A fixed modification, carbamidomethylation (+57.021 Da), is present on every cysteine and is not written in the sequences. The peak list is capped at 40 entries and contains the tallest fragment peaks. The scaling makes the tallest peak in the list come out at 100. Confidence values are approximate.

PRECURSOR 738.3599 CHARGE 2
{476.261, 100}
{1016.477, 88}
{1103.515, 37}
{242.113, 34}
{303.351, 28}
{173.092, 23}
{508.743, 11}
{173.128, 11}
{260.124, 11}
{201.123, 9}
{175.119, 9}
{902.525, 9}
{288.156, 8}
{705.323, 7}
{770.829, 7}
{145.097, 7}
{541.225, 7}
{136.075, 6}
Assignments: a2 145.097, b2 173.092, internal-SI-CO 173.128, y1 175.119, internal-SI 201.123, b3-H2O 242.113, b3 260.124, internal-SIS 288.156, y4 476.261, y9^2+ 508.743, internal-PDVND 541.225, y9 1016.477, y10 1103.515
Sequence: TASISPDVNDPGFR (firm)
Mods: none | Monoisotopic mass: 1474.7052 Da | Mass error: +0.0 ppm | Share of listed intensity explained: 86% | Bonds covered: 6 of 13 | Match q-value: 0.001 | Measured neutral mass: 1474.705 Da | Order taken from the database: T1-A2, P6-D10, P11-F13

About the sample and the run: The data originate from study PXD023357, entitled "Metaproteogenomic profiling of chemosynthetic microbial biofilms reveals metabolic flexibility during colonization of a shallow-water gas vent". Sample conditions: organism: microbial mat metagenome (Epsilon- and Gammaproteobacteria); material: filamentous microbial biofilm; setting: shallow-water marine gas vent, about 3 m depth; extract: total protein, Laemmli buffer and urea, in-gel trypsin digest; method: label-free nanoLC-MS/MS, C18, Q Exactive HF, data-dependent acquisition. Enzyme: trypsin.